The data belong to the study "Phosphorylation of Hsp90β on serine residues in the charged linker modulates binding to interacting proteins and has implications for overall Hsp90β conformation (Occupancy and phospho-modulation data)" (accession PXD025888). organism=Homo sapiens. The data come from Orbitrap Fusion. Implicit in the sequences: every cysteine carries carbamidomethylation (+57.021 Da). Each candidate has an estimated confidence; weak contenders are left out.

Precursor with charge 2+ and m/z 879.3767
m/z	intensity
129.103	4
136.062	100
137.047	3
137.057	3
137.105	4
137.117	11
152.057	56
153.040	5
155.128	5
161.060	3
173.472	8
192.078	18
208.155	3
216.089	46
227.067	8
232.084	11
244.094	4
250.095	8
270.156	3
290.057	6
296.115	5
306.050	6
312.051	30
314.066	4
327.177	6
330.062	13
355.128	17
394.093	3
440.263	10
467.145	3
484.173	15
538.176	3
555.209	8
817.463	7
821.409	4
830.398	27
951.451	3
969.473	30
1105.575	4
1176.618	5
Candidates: {"[+42.0106]-S[+79.9663]DQEAK[+8.0142]PSTEDLGDK[+8.0142]": 0.99}
Modified residues: acetylation on the N-terminus, phosphorylation on S1, a heavy SILAC label on K6 and a heavy SILAC label on K15
Calculated monoisotopic mass: 1756.7375 Da
Intensity explained: 30%
Cleavages seen: 7 of 14
Neutral mass: 1756.739 Da
Marked peaks:
137.117 y1-H2O
155.128 y1
227.067 b2-H3PO4
270.156 y2
327.177 y3
355.128 b3-H3PO4
440.263 y4
484.173 b4-H3PO4
555.209 b5-H3PO4
830.398 p-H3PO4 2+
951.451 y9-H2O
969.473 y9
1105.575 y10
1176.618 y11